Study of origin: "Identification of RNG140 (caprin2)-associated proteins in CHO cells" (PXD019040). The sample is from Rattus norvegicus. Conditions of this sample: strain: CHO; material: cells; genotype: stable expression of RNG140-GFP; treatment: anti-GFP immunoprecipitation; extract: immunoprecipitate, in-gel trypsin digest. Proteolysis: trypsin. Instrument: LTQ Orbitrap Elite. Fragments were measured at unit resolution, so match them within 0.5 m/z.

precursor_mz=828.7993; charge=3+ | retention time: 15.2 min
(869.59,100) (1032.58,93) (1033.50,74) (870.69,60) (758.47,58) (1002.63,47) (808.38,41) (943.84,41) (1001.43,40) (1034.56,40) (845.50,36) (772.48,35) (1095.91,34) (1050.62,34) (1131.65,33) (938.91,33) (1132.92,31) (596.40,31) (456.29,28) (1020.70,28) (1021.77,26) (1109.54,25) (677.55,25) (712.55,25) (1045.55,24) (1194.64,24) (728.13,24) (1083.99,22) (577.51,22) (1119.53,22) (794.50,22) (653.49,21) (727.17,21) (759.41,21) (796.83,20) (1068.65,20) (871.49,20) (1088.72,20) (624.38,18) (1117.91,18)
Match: VPVTSPAAAILPVHVYPLPQQMR
Confidence: strong, 90%
Modifications: none
Elemental formula: C115H186N30O29S
Mass error: +1.5 ppm
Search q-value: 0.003
Cleavage: one end was not made by the enzyme
Order not fixed by the main ion series: V1-S5, P6-A9, P12-H14, L18-R23
Explained peaks:
y6 772.48
y7 869.59
y8 1032.58
y9 1131.65
y18++ 1001.43
b9 794.50
b11 1020.70
b14++ 677.55
b15++ 727.17
b16++ 808.38
y7 isotope 870.69
y8 isotope 1033.50